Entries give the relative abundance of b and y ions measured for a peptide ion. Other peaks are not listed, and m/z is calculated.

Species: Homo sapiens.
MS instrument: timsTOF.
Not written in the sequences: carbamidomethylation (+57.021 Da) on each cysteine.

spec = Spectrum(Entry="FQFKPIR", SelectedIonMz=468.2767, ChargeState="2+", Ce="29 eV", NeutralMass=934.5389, ms2={276.13: (33, "b2"), 385.26: (50, "y3"), 423.20: (27, "b3"), 513.35: (36, "y4"), 551.30: (20, "b4"), 648.35: (26, "b5"), 660.42: (100, "y5"), 788.48: (11, "y6")})

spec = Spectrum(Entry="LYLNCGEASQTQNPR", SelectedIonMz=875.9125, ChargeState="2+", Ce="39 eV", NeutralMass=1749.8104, ms2={272.17: (77, "y2"), 277.15: (58, "b2"), 386.21: (74, "y3"), 390.24: (24, "b3"), 504.28: (53, "b4"), 514.27: (39, "y4"), 615.32: (36, "y5"), 664.31: (42, "b5"), 721.33: (53, "b6"), 743.38: (72, "y6"), 830.41: (55, "y7"), 850.38: (24, "b7"), 901.45: (100, "y8"), 921.41: (42, "b8"), 1030.49: (39, "y9"), 1087.51: (77, "y10"), 1136.50: (30, "b10"), 1237.55: (48, "b11"), 1247.54: (27, "y11"), 1361.59: (41, "y12"), 1365.61: (37, "b12"), 1474.67: (26, "y13"), 1479.65: (31, "b13")})

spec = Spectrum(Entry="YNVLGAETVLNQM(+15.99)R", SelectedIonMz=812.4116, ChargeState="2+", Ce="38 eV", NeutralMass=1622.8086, ms2={278.11: (58, "b2"), 377.18: (100, "b3"), 450.21: (19, "y3"), 490.27: (83, "b4"), 547.29: (20, "b5"), 564.26: (70, "y4"), 618.32: (22, "b6"), 677.34: (53, "y5"), 747.37: (27, "b7"), 776.41: (19, "y6"), 848.41: (32, "b8"), 877.46: (23, "y7"), 947.48: (27, "b9"), 1006.50: (37, "y8"), 1060.57: (28, "b10"), 1077.54: (29, "y9"), 1134.56: (68, "y10"), 1247.64: (43, "y11"), 1302.67: (27, "b12"), 1346.71: (19, "y12")})

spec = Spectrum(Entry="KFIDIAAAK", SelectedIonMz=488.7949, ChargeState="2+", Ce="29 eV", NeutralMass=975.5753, ms2={276.17: (29, "b2"), 289.19: (50, "y3"), 360.22: (21, "y4"), 389.25: (25, "b3"), 473.31: (9, "y5"), 504.28: (11, "b4"), 588.34: (30, "y6"), 617.37: (48, "b5"), 688.40: (33, "b6"), 701.42: (100, "y7"), 759.44: (19, "b7"), 830.48: (25, "b8"), 848.49: (52, "y8")})